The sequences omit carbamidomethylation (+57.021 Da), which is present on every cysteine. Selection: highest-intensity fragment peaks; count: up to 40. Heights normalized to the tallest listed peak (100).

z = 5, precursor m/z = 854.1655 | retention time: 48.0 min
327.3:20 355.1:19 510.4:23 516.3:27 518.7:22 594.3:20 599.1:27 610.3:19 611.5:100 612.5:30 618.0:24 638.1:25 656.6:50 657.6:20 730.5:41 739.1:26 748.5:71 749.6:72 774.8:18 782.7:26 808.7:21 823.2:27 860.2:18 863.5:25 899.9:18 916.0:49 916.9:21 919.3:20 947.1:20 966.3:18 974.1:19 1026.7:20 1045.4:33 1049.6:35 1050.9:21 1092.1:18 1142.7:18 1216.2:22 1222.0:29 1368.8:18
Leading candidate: unknown

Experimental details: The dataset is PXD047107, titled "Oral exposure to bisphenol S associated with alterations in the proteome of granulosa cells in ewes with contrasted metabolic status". Species sampled: Ovis aries. The study examines how chronic oral bisphenol S exposure (0 or 50 µg/kg/day) affects the granulosa cell proteome of ewes on restricted or well-fed diets, in a 2x2 design with 4 pooled biological replicates per group. Peptides were generated by digestion with trypsin. MS/MS acquired on LTQ Orbitrap Velos. Expect fragment mass errors of up to 0.5 m/z.